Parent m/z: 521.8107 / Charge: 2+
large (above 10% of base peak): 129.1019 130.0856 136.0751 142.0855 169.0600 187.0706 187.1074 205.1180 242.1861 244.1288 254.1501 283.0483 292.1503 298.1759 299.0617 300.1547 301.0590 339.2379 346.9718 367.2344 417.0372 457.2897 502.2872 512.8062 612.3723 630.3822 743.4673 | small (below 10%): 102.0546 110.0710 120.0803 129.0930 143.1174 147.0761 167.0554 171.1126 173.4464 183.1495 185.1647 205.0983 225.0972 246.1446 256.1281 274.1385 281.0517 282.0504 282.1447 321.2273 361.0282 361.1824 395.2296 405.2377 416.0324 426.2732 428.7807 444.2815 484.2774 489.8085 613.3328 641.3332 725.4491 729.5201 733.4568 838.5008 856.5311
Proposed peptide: unidentified

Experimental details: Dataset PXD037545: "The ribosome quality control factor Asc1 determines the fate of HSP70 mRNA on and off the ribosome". The sample analysed here came from Saccharomyces cerevisiae. Experimental condition: strain: BY4741; material: cell lysate; genotype: Asc1-3xFLAG tagged; treatment: heat shock 42°C; time: 1 h; medium: YPD; extract: anti-FLAG immunoprecipitation. The enzyme used for digestion was trypsin. The mass spectrometer was Orbitrap Fusion.